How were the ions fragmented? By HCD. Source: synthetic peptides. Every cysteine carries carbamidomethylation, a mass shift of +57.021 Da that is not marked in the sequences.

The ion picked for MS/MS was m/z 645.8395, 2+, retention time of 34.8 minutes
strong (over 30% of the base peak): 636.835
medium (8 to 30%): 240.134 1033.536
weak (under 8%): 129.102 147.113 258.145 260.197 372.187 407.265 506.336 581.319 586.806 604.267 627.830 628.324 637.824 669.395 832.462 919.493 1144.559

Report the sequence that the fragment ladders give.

The precursor has m/z 645.8395 and charge 2+, which gives a neutral mass of 1289.664 Da.

y series, read from the C-terminus, beginning at water plus a proton (19.018):
y1 147.113: +128.095 = K
y2 260.197: +113.084 = L/I
y3 407.265: +147.068 = F
y4 506.336: +99.071 = V
y5 669.395: +163.059 = Y
y6 832.462: +163.067 = Y
y7 919.493: +87.031 = S
y8 1033.536: +114.043 = N
Remainder from the last y ion to MH+: 257.14 = possibly A + W, or E + K, or R + T (order not shown)

Reading the b ions from the N-terminus, with a proton (1.007) as the start:
b2 258.145: +257.138 = possibly E + K, or R + T (order not shown)
b3 372.187: +114.042 = N
b(n) 1144.559: +772.372 = a gap of unknown composition
Last b ion to MH+ minus water: 128.10 = K

That gives <257.138>NSYYVFLK; these steps do not settle the rest. Each L may be isoleucine.

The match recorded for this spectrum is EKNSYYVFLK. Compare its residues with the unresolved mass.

The gap of 257.138 is EK, calculated 257.138.
The whole peptide comes to 1289.666 Da, against 1289.664 measured.

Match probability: 99%
Assignments:
ion	m/z
y1-H2O	129.10
y1	147.11
b2-H2O	240.13
b2	258.15
y2	260.20
b3	372.19
y3	407.27
y4	506.34
y9²⁺	581.32
b5-H2O	604.27
p-H2O²⁺	636.84
y5	669.40
y6	832.46
y7	919.49
y8	1033.54
b9	1144.56